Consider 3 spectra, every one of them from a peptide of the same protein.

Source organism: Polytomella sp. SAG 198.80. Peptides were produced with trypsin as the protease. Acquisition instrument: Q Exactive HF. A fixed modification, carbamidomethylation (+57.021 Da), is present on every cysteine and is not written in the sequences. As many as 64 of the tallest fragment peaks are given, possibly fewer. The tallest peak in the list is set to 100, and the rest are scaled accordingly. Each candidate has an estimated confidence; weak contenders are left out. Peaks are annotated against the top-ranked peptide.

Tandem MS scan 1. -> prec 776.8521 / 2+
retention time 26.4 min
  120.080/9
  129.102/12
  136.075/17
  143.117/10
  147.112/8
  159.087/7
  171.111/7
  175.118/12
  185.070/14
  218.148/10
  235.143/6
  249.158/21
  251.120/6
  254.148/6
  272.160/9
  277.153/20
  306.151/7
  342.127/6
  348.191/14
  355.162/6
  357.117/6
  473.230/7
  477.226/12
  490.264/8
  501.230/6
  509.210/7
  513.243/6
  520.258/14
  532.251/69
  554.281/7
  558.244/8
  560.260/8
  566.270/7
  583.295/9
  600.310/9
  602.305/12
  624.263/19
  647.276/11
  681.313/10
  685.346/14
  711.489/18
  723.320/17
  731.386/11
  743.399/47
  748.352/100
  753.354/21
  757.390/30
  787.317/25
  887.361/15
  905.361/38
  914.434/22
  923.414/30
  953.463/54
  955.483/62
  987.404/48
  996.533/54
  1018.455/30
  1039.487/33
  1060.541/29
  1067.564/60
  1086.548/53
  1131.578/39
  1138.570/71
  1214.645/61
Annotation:
y1 +K: 147.112
y4 +SNE: 477.226
y5 +M[Oxidation]: 624.263
y6 +Y: 787.317
y8 +AE: 987.404
b2 +LY: 277.153
b3 +A: 348.191
y1-H2O: 129.102
y5-CH4SO: 560.260
b7-H2O: 748.352
a2: 249.158
immonium F: 120.080
immonium Y: 136.075
Candidate: LYAAFAEYM[Oxidation]SNEK (prob. 99%)

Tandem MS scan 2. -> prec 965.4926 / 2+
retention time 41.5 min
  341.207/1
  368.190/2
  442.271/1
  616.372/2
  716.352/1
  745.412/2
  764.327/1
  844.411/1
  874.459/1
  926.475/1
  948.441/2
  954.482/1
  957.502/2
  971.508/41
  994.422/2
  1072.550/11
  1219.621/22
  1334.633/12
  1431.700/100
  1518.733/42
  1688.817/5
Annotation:
y5: 616.372
y6 +E: 745.412
y7 +E: 874.459
y8 +P: 971.508
y9 +T: 1072.550
y10 +F: 1219.621
y11 +D: 1334.633
y12 +P: 1431.700
y12²⁺: 716.352
y13 +S: 1518.733
y15 +GL: 1688.817
y8-NH3: 954.482
Candidate: VAAGLSPDFTPEELQSIR (prob. 99%)

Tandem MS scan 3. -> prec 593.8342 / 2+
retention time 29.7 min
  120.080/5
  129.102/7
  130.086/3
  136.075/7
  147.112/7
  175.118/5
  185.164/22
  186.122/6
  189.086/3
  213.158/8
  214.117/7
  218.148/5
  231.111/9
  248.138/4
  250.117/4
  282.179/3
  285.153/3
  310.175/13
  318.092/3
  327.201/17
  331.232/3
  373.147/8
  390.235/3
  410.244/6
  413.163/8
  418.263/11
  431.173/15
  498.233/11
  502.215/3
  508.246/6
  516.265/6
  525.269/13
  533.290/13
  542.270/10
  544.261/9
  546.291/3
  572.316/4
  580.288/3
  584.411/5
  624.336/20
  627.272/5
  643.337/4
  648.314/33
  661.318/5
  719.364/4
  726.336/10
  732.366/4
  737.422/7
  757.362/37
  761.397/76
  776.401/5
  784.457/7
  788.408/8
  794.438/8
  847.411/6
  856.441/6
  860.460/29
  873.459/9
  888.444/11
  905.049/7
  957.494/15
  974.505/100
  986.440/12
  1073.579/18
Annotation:
y1 +K: 147.112
y2 +A: 218.148
y3 +L: 331.232
y4 +S: 418.263
y5 +D: 533.290
y6 +D: 648.314
y7 +L: 761.397
y8 +V: 860.460
y9 +N: 974.505
y10 +V: 1073.579
b2 +IV: 213.158
b3 +N: 327.201
b8: 856.441
y1-H2O: 129.102
y1-NH3: 130.086
y5-NH3: 516.265
b3-NH3: 310.175
a2: 185.164
int. VN-CO: 186.122
int. VN: 214.117
int. DDS: 318.092
int. LDDS: 431.173
Candidate: IVNVLDDSLAK (prob. 99%)

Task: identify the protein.
Uncharacterized protein (PPAR00522_LOCUS12824, A0A7S0V0L4, Polytomella parva).

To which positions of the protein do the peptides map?
LYAAFAEYMSNEK (161-173), VAAGLSPDFTPEELQSIR (197-214), IVNVLDDSLAK (439-449).

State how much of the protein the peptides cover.
Sequence coverage: 42/673 residues, 6%.